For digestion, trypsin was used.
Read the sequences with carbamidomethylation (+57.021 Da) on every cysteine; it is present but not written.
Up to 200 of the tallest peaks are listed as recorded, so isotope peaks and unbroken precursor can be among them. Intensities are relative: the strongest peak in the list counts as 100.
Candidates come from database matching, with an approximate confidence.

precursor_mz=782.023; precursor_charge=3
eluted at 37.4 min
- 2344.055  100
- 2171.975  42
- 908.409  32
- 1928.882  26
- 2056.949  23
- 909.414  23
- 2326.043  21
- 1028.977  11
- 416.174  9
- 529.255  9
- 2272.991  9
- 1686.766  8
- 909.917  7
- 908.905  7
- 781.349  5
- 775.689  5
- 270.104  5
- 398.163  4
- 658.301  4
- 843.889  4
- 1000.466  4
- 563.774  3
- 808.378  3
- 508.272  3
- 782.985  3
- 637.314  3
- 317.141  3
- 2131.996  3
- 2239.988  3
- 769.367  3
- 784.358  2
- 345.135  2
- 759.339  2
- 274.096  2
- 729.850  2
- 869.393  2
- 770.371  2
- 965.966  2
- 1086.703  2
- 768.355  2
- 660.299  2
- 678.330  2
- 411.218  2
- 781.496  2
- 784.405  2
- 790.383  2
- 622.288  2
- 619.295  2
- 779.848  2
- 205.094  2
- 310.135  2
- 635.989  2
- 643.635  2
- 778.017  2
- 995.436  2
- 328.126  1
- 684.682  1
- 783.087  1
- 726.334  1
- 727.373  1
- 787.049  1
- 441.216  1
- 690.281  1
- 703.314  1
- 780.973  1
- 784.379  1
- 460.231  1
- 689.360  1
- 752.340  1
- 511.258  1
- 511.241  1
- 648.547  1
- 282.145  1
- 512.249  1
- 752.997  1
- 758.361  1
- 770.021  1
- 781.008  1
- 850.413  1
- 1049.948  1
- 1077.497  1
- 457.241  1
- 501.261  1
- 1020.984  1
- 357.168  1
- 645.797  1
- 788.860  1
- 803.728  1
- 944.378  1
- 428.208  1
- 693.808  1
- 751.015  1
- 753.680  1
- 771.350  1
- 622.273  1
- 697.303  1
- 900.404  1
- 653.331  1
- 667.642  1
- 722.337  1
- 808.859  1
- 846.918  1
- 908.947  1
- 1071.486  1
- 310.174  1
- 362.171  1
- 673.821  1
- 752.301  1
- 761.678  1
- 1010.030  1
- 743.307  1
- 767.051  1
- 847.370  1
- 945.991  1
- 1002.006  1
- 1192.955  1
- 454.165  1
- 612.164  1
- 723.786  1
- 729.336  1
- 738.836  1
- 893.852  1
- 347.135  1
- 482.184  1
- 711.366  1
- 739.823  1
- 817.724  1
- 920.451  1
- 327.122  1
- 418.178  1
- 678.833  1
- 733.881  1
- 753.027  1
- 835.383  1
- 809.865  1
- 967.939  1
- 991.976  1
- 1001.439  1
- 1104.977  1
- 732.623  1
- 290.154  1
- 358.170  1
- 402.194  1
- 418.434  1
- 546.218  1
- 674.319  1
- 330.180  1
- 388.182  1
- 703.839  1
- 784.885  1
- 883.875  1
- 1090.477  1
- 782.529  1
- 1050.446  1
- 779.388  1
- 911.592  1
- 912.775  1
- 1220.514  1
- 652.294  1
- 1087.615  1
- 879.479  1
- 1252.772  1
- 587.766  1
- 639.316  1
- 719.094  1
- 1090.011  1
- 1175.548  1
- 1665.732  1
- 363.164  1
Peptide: ATDGAIEACTIDKETMEPTYK [0.99]
Elemental formula: C98H158N24O38S2
Backbone bonds with an ion: 16 of 20
Precursor neutral mass: 2343.047 Da
Annotated peaks:
* 270.104 = b3-H2O
* 310.174 = y2
* 317.141 = a4
* 327.122 = b4-H2O
* 345.135 = b4
* 362.171 = internal PTY
* 388.182 = a5
* 398.163 = b5-H2O
* 411.218 = y3
* 416.174 = b5
* 501.261 = a6
* 508.272 = y4
* 511.258 = b6-H2O
* 529.255 = b6
* 563.774 = y9 2+
* 619.295 = y5-H2O
* 637.314 = y5
* 658.301 = b7
* 673.821 = b13 2+
* 674.319 = b13 2+ 13C
* 729.336 = b8
* 768.355 = y6
* 779.848 = b15-H2O 2+
* 788.860 = b15 2+
* 808.378 = y13 2+
* 835.383 = y14-NH3 2+
* 843.889 = y14 2+
* 869.393 = y7
* 908.409 = y15 2+
* 908.905 = y15 2+ 13C
* 1000.466 = y17 2+
* 1028.977 = y18 2+
* 1077.497 = y19-H2O 2+
* 1090.477 = b20-H2O 2+
* 1686.766 = y14
* 1928.882 = y16
* 2056.949 = y18
* 2171.975 = y19
* 2272.991 = y20
* 2344.055 = precursor